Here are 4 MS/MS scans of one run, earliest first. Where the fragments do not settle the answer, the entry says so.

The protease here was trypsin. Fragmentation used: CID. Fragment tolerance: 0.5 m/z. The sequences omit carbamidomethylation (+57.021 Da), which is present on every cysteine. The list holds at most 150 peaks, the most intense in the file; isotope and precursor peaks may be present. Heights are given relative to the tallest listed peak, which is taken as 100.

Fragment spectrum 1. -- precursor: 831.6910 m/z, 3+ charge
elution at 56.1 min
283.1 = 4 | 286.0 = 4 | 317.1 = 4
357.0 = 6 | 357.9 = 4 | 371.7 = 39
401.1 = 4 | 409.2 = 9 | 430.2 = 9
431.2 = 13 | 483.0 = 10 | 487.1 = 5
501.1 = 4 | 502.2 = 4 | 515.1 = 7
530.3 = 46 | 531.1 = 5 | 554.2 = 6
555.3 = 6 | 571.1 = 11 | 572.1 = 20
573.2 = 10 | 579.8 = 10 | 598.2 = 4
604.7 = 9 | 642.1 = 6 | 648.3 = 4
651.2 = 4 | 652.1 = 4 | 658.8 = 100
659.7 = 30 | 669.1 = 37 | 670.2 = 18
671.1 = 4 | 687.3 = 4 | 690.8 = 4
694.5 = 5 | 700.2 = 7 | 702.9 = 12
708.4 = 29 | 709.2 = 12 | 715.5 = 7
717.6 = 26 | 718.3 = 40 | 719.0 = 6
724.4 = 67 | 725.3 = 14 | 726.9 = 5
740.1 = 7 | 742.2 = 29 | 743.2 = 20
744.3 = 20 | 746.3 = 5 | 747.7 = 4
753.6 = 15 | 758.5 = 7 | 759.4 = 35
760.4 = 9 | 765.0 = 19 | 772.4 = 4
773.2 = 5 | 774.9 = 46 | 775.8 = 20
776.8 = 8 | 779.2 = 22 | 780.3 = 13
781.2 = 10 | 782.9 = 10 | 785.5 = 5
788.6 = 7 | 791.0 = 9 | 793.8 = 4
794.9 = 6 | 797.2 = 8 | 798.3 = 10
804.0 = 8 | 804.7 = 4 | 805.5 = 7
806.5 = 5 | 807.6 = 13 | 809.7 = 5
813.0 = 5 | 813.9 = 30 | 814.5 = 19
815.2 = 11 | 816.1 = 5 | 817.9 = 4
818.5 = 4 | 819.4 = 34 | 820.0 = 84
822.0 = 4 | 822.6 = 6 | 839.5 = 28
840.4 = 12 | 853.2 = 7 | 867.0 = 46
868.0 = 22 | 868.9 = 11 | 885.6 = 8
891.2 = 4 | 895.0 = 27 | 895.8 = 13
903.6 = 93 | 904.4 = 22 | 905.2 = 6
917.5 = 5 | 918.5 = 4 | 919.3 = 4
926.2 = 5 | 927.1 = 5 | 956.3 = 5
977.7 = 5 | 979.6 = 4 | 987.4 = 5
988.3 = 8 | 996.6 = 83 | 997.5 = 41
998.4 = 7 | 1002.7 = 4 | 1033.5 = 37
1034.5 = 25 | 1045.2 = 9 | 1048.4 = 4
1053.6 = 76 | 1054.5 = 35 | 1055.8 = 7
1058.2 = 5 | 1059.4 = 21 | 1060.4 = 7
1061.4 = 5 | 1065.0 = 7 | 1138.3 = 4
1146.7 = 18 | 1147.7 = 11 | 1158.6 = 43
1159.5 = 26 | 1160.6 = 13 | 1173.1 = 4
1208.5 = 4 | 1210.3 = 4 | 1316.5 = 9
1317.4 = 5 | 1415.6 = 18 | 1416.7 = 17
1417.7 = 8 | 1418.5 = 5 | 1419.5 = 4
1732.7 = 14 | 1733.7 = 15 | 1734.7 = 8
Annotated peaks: 1208.5 [y(9)]; 718.3 [y(11) 2+]; 903.6 [y(14) 2+]; 996.6 [y(15) 2+]; 1053.6 [y(16) 2+]; 702.9 [y(16) 3+]; 1146.7 [y(18) 2+]; 765.0 [y(18) 3+]; 501.1 [b(5)]; 687.3 [b(6)]; 669.1 [y(10) 2+ or b(6)-H2O]; 774.9 [y(12) 2+ or b(13) 2+]; 798.3 [b(7)-NH3 or y(6)-NH3]; 815.2 [b(7) or y(6)]; 839.5 [y(13) 2+ or b(14) 2+]
Peptide call: EAGENWQENPETYEDSFYKR picked at isotope +1 (0.65); alternatively EAGEN(deam)WQENPETYEDSFYKR (0.15)
Neutral mass: 2492.051 Da (M+1 peak)

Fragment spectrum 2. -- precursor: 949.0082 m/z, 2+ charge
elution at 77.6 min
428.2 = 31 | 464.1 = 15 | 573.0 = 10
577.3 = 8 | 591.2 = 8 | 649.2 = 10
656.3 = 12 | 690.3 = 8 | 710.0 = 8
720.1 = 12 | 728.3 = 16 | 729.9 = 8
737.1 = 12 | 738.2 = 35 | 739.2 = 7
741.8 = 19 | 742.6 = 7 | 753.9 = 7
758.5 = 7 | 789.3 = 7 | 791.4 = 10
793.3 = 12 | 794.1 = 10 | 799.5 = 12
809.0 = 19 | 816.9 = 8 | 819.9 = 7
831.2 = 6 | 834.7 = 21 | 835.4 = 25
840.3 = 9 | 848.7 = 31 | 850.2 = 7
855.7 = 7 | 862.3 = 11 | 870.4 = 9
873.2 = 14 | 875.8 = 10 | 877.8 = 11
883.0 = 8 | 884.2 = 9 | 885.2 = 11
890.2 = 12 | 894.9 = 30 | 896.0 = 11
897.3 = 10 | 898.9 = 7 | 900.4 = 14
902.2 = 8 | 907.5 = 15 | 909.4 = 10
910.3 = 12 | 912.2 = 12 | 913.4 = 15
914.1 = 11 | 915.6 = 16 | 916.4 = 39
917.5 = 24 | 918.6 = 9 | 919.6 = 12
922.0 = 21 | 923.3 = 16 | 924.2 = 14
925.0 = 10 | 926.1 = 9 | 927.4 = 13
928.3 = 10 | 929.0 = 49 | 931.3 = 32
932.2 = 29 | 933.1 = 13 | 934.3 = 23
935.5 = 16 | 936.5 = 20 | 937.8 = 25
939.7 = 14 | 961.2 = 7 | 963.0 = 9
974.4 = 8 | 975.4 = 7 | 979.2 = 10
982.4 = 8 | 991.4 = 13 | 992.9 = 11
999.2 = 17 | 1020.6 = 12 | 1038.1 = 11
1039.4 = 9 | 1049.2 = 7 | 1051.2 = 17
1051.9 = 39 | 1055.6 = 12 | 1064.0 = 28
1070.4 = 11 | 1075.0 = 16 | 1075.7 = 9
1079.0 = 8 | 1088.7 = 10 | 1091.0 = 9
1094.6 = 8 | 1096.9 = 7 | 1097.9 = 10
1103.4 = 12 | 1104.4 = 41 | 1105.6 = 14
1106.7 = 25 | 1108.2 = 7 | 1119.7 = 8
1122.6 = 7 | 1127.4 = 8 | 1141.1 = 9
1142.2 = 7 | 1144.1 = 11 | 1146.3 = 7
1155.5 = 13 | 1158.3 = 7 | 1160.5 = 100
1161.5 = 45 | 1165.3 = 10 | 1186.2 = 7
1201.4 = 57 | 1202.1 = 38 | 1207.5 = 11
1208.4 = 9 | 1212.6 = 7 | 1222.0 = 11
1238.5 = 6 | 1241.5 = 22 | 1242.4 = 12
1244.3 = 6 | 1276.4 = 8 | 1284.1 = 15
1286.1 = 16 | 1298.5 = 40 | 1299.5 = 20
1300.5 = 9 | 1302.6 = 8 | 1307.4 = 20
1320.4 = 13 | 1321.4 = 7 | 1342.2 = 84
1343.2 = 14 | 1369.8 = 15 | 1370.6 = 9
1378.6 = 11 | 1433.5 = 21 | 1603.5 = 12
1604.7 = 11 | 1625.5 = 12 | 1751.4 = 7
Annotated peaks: 464.1 [y(4)]; 577.3 [y(5)]; 690.3 [y(6)]; 789.3 [y(7)]; 1104.4 [y(10)]; 1241.5 [y(11)]; 1298.5 [y(12)]; 1369.8 [y(13)]; 656.3 [b(7)]; 793.3 [b(8)]; 850.2 [b(9)]; 979.2 [b(10)]; 1108.2 [b(11)]; 1207.5 [b(12)]; 1433.5 [b(14)]; 961.2 [b(10)-H2O]; 1302.6 [b(13)-H2O]; 1105.6 [y(10) iso1]; 1208.4 [b(12) iso1]; 1242.4 [y(11) iso1]; 1299.5 [y(12) iso1]; 1370.6 [y(13) iso1]
Peptide call: VEADLAGHGQ(deam)EVLIGLFK (0.85)
Molecular formula: C86H137N21O27
Neutral mass: 1896.002 Da

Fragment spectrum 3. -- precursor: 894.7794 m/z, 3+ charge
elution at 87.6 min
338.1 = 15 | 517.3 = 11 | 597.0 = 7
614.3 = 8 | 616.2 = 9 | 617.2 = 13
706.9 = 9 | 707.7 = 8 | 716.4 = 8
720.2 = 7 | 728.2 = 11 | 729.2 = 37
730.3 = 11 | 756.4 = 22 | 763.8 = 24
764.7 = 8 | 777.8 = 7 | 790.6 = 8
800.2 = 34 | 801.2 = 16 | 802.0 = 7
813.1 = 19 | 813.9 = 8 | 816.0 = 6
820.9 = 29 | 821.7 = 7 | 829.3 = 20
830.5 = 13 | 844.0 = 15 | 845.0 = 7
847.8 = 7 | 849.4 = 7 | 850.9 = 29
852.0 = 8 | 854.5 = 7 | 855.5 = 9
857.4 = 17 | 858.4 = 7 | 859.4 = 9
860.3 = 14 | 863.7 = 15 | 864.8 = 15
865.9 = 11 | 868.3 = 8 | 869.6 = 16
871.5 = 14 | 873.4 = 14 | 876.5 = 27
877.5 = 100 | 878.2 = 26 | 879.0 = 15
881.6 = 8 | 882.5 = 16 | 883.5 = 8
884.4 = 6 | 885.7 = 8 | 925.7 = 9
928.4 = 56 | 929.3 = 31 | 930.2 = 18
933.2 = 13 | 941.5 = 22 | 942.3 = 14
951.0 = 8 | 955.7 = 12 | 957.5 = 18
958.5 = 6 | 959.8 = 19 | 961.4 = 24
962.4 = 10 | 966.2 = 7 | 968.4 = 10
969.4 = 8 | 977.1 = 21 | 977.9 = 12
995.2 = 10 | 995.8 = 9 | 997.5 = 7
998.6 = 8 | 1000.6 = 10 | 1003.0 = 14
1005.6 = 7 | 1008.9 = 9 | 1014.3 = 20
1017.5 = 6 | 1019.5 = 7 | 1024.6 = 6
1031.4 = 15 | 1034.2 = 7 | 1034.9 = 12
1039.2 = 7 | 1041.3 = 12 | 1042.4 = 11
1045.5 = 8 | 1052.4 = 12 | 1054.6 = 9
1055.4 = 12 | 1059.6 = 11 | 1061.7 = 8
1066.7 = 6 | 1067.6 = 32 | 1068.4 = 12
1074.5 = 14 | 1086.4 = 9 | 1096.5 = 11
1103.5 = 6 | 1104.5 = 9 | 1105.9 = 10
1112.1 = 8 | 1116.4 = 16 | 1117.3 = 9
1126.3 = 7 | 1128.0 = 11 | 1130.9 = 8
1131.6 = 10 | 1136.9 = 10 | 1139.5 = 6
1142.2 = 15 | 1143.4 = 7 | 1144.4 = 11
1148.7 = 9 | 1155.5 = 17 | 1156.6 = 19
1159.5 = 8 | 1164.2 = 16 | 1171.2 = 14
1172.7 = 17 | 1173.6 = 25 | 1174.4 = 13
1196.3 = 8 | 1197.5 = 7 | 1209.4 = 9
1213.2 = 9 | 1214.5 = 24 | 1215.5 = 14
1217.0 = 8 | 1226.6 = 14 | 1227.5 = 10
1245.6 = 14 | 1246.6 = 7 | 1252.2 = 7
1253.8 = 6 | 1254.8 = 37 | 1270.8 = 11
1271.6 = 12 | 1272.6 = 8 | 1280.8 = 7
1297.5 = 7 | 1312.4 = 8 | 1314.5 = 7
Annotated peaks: 338.1 [y(2)]; 614.3 [y(4)]; 729.2 [y(5)]; 800.2 [y(6)]; 928.4 [y(7)]; 1041.3 [y(8)]; 1155.5 [y(9)]; 1226.6 [y(10)]; 1297.5 [y(11)]; 756.4 [b(7)]; 1271.6 [b(11)]; 763.8 [b(14) 2+]; 820.9 [b(15) 2+]; 877.5 [b(16) 2+]; 941.5 [b(17) 2+]; 977.1 [b(18) 2+]; 1172.7 [b(21) 2+]; 730.3 [y(5) iso1]; 801.2 [y(6) iso1]; 929.3 [y(7) iso1]; 1227.5 [y(10) iso1]; 1272.6 [b(11) iso1]
Peptide call: LLN(deam)NGDKWEAEIAANIQADYLYR picked at isotope +1 (0.90)
Molecular formula: C120H181N31O39
Neutral mass: 2681.316 Da (M+1 peak)

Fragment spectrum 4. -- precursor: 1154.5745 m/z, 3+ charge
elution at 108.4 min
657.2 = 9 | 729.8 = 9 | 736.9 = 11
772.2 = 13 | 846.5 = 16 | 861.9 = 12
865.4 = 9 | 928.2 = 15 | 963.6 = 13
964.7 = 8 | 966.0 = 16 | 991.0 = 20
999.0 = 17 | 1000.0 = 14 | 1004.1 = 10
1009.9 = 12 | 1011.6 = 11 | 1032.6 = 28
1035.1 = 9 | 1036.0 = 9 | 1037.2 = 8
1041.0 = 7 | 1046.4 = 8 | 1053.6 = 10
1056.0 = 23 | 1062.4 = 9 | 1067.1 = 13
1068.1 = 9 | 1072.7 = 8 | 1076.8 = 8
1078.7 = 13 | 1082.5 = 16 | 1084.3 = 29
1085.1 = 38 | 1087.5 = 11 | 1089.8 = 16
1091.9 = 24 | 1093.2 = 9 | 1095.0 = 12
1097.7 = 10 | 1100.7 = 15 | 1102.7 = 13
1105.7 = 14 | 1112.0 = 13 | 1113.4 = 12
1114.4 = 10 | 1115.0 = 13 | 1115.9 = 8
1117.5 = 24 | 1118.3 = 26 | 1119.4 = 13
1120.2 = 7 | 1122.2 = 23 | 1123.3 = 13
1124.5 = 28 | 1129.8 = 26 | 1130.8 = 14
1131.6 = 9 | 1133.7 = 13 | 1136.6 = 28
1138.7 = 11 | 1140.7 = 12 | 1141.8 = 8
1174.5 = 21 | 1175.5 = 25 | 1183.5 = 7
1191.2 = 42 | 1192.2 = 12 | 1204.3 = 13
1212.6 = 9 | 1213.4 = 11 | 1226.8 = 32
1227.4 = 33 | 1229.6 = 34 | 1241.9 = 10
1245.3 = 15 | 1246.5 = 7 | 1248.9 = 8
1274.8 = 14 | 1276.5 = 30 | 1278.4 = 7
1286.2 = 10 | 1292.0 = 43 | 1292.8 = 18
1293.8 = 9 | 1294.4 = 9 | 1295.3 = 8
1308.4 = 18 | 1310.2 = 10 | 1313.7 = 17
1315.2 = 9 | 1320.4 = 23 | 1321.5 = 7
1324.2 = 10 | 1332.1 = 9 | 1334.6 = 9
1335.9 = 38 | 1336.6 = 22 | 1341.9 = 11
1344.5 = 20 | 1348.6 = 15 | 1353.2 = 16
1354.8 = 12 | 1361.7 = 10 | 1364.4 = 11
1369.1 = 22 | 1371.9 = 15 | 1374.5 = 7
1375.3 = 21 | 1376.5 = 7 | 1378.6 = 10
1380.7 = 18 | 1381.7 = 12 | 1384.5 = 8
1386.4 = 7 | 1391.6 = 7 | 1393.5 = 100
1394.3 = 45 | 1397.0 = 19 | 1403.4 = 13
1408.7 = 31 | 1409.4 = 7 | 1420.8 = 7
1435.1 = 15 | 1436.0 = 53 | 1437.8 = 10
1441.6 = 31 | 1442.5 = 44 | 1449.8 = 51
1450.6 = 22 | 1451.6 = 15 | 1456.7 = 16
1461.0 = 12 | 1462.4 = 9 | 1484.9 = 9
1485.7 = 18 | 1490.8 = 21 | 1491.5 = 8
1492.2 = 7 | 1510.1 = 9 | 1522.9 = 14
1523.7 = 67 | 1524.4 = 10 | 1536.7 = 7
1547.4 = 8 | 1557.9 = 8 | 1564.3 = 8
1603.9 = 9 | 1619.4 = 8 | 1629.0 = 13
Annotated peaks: 928.2 [y(15) 2+]; 963.6 [y(16) 2+]; 999.0 [y(17) 2+]; 1084.3 [y(19) 2+]; 1140.7 [y(20) 2+]; 1191.2 [y(21) 2+]; 1226.8 [y(22) 2+]; 1292.0 [y(23) 2+]; 1335.9 [y(24) 2+]; 1393.5 [y(25) 2+]; 1449.8 [y(26) 2+]; 1523.7 [y(27) 2+]; 1536.7 [b(28) 2+]; 1276.5 [b(12)-H2O]
Peptide call: LAACFLDSMATLGLAAYGYGIRYEFGIFNQK picked at isotope +1 (0.90)
Molecular formula: C160H238N38O44S2
Neutral mass: 3460.702 Da (M+1 peak)